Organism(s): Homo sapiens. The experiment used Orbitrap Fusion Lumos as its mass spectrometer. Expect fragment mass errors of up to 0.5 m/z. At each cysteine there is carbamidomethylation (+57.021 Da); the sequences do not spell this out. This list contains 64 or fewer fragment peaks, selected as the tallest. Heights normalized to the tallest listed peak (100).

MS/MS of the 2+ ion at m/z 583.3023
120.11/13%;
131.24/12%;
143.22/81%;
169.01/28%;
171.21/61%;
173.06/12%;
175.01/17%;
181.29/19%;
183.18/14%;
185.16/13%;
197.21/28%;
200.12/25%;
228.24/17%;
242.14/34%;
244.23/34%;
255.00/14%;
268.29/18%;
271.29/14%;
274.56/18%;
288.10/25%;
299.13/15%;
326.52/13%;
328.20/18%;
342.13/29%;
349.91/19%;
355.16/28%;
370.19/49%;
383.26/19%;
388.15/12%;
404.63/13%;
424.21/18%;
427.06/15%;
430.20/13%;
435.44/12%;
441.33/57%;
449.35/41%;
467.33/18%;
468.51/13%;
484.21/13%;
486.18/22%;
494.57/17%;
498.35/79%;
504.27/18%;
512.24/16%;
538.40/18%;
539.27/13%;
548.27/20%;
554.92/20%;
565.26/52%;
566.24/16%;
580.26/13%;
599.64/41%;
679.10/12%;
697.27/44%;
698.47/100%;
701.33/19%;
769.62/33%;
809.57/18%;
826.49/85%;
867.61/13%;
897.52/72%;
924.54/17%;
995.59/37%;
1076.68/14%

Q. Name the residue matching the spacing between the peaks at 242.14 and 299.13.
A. Subtraction gives 56.99, which matches the residue mass of glycine (G) (57.02).

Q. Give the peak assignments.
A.
- 175.01: y1
- 288.10: y2
- 697.27: y5
- 867.61: y7
- 924.54: y8
- 995.59: y9
- 498.35: y9^2
- 554.92: y10^2
- 171.21: b2
- 242.14: b3
- 299.13: b4
- 370.19: b5
- 383.26: y3-H2O
- 512.24: y4-H2O
- 698.47: y6-H3PO4
- 769.62: y7-H3PO4
- 826.49: y8-H3PO4
- 897.52: y9-H3PO4
- 449.35: y9-H3PO4^2
- 538.40: b7-H3PO4
- 143.22: a2
- 271.29: a4 or y2-NH3

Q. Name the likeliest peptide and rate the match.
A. GLAGAVS(ph)ELLR [99%]

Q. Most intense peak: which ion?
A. At m/z 698.47: y6-H3PO4, corresponding to the last 6 residues (VSELLR), charge 1+ after loss of phosphoric acid.

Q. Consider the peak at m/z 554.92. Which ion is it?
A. That's y10^2 at m/z 554.92, in other words the last 10 residues (LAGAVSELLR), charge 2+.